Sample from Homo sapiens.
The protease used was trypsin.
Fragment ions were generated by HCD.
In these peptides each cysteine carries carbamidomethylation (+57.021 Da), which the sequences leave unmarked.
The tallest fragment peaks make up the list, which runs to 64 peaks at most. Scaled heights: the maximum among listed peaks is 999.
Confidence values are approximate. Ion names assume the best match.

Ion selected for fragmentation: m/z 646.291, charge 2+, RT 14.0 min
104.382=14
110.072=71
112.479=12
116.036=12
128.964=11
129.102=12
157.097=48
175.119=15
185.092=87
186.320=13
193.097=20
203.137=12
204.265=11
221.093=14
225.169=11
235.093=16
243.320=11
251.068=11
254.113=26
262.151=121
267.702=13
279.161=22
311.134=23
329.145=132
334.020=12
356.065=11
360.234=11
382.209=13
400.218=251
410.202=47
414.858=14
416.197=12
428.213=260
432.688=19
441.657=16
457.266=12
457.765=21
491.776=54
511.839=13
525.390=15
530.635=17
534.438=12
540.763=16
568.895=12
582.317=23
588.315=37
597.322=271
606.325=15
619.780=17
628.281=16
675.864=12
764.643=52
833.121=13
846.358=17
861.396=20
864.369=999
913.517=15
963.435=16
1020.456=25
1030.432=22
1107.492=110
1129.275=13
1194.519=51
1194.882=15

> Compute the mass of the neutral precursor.
From (m/z − 1.00728) × 2 we get 1290.567 Da.

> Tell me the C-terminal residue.
Arginine, R.

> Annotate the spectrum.
a2 157.097
y1 175.119
b2 185.092
b3-H2O 254.113
y2 262.151
b4-H2O 311.134
b4 329.145
a5 400.218
b5-H2O 410.202
b5 428.213
y8++ 432.688
y8-H2O 846.358
y8 864.369
y9 963.435
y10 1020.456
b11 1030.432
y11 1107.492
y12 1194.519

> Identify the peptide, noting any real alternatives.
#1 PSSGVPSTSDDSR [0.99]

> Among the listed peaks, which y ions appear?
y1, y2, y8, y9, y10, y11 and y12.

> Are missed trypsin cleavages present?
No missed sites.

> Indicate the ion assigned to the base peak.
Ion y8 is the peak at m/z 864.369: the last 8 residues (PSTSDDSR), charge 1+.

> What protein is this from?
Zinc finger CCHC-type and RNA-binding motif-containing protein 1 (ZCRB1, Q8TBF4), residues 187 to 199.